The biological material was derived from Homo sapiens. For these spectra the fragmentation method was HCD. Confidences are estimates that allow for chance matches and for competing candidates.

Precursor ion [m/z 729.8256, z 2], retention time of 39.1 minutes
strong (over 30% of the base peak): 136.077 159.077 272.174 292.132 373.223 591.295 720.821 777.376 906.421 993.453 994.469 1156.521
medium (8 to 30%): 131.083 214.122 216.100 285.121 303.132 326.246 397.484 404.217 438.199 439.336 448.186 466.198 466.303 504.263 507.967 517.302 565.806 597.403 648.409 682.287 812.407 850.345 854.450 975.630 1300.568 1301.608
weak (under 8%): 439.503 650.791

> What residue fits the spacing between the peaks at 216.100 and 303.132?
Measured gap 87.032 versus residue mass 87.032: a match to serine (S).

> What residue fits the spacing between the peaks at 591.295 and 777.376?
The separation is 186.081, consistent with tryptophan (W) at residue mass 186.079.

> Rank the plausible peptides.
{"SAGSYSEWSMTPR": "99%"}

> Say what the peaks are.
272.174: y2
373.223: y3
504.263: y4
591.295: y5
777.376: y6
906.421: y7
993.453: y8
1156.521: y9
1300.568: y11
650.791: y11++
159.077: b2
216.100: b3
303.132: b4
466.198: b5
285.121: b4-H2O
448.186: b5-H2O
850.345: b8-H2O
131.083: a2
438.199: a5
720.821: precursor-H2O++
136.077: Y immonium

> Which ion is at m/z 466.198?
That peak, m/z 466.198, is b5: the first 5 residues (SAGSY), charge 1+.

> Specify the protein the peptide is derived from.
Interleukin-22 receptor subunit alpha-2 (IL22RA2, Q969J5), residues 139 to 151.

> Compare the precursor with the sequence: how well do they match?
The computed m/z is 729.8195; the error is therefore +8.3 ppm.

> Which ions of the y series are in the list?
y2, y3, y4, y5, y6, y7, y8, y9 and y11.